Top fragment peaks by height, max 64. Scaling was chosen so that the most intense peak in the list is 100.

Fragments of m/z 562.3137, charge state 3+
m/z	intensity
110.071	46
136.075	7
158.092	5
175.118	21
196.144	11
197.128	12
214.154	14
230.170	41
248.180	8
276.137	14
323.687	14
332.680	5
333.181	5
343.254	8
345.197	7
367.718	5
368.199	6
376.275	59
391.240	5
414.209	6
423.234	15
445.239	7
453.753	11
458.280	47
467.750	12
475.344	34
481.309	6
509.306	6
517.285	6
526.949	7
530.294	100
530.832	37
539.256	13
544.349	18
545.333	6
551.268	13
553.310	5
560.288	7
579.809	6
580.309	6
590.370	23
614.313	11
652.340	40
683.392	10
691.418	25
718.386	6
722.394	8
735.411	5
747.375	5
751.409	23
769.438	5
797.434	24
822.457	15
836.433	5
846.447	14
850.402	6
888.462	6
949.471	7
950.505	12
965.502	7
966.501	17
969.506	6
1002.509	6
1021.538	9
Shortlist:
1) QIATLHAQMTDVK(+229.16) 99%
Modified residues: a TMT 6/10/11-plex tag on K13
Precursor mass error: +0.7 ppm
From protein: Myosin-9 (MYH9, A0ABI7YXZ1)
Residues: 1379-1391
Taxon: Felis catus
Peak annotations:
y1 376.28
H immonium 110.07
whole tag 230.17
y2 475.34
y4 691.42
y3 590.37
b8-H2O^2+ 423.23
y5 822.46
a2 214.15
b6-H2O^2+ 323.69
b8-NH3 846.45
y11^2+ 722.39
b5-H2O 509.31
y8^2+ isotope 580.31
y8^2+ 579.81
b7-NH3 718.39
b7 735.41

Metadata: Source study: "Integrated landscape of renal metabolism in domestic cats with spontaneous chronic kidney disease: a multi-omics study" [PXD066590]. In terms of species, the sample is from Felis catus. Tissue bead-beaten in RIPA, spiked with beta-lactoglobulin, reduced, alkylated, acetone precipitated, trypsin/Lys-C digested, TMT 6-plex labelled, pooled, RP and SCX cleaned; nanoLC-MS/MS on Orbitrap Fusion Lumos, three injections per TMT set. Experimental condition: material: kidney cortex. Protease: trypsin. The mass spectrometer used for acquisition was Orbitrap Fusion Lumos.